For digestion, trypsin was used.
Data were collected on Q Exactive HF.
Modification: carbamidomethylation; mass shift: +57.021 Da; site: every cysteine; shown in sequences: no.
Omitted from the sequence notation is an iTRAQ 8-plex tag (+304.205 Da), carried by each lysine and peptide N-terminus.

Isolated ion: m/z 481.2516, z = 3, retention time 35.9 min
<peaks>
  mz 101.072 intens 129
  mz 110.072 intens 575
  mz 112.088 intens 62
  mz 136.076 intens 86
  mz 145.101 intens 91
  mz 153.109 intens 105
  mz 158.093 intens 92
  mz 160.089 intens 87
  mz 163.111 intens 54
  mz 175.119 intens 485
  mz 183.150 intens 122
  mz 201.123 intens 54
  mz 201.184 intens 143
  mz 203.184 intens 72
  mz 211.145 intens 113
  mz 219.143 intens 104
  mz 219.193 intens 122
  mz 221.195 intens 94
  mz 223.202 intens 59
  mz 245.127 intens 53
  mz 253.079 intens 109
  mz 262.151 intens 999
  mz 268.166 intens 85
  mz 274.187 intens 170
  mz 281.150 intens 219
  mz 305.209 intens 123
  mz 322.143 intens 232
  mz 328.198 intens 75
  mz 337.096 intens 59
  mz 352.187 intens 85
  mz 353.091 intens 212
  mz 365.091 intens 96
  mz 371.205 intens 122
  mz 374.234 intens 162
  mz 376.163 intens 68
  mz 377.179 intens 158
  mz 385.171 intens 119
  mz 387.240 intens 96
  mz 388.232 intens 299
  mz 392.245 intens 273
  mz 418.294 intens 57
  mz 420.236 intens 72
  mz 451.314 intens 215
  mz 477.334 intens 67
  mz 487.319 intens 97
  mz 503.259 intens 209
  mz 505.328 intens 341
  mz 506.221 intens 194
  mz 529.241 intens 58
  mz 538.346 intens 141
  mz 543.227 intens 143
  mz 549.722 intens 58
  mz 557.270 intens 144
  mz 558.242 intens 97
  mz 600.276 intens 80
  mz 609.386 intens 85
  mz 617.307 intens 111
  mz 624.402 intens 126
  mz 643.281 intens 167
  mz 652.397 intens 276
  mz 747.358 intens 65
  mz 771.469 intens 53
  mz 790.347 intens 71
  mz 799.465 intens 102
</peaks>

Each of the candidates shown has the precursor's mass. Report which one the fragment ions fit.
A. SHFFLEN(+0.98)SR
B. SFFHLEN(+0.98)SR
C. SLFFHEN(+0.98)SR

The peptide is SLFFHEN(+0.98)SR (C). The number of matched b and y ions is 5 for A, 5 for B and 11 for C.

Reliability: 0.99
Peak identities: 175.119 y1, 262.151 y2, 377.179 y3, 506.221 y4, 643.281 y5, 322.143 y5++, 790.347 y6, 392.245 b1, 505.328 b2, 652.397 b3, 799.465 b4, 158.093 y1-NH3, 245.127 y2-NH3, 487.319 b2-H2O, 477.334 a2, 624.402 a3, 771.469 a4, 110.072 immonium H, 112.088 immonium R-NH3